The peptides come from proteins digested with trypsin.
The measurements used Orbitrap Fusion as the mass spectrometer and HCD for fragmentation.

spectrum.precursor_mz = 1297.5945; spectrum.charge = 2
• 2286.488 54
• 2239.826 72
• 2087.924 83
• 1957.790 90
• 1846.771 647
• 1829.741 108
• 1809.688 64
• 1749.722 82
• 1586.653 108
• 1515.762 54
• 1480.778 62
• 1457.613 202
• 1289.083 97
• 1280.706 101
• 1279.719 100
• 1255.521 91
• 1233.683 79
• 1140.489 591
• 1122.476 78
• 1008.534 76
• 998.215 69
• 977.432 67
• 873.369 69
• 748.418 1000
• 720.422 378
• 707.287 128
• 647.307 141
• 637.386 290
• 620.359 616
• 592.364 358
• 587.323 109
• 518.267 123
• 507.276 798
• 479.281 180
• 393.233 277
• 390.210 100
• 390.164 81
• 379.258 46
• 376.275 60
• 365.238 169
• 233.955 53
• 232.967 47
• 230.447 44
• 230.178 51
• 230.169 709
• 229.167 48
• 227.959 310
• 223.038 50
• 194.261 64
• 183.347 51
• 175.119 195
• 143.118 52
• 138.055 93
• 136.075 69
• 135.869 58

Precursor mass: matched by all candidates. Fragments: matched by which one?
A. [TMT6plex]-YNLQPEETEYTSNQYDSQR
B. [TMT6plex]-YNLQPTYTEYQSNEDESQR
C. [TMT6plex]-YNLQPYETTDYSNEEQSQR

The answer is C. The b and y ion matches total 9 for A, 10 for B and 17 for C.

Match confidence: 0.99
Labelled peaks:
- 748.418: b4
- 507.276: b2
- 230.169: whole tag
- 1846.771: y15
- 620.359: b3
- 1140.489: y9
- 720.422: a4
- 592.364: a3
- 393.233: b1
- 1457.613: y12
- 175.119: y1
- 479.281: a2
- 365.238: a1
- 647.307: y5
- 707.287: internal PYETTD
- 518.267: y4
- 1586.653: y13
- 1829.741: y15-NH3
- 390.210: y3
- 1289.083: precursor-NH3(2+)
- 1255.521: y10
- 1957.790: y16-NH3
- 2087.924: y17
- 1749.722: y14
- 390.164: internal PYE
- 1122.476: y9-H2O
- 1008.534: b6
- 873.369: y7-NH3
- 136.075: imm. Y
- 977.432: y8